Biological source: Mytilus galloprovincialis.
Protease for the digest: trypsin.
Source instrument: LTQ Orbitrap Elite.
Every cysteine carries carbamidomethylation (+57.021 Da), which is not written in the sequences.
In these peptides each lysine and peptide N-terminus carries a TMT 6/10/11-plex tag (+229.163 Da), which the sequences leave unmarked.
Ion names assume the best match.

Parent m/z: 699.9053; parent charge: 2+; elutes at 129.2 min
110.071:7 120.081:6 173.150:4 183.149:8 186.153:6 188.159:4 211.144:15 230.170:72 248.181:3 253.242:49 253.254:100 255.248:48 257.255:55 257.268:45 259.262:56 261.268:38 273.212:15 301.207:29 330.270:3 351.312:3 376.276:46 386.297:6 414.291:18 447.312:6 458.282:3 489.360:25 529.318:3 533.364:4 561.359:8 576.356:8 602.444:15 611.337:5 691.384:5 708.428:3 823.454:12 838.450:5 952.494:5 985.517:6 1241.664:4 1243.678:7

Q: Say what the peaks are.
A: y(1) +K at 376.276, y(2) +A at 447.312, y(3) +E at 576.356, y(4) +D at 691.384, y(5) +F at 838.450, y(6) +F at 985.517, b(1) +A at 301.207, b(2) +I at 414.291, b(3) +F at 561.359, b(4) +F at 708.428, b(5) +D at 823.454, b(6) +E at 952.494, a(1) at 273.212, a(2) at 386.297, a(3) at 533.364, F immonium at 120.081, cleaved tag at 230.170

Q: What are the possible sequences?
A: AIFFDEAK (prob. 0.99)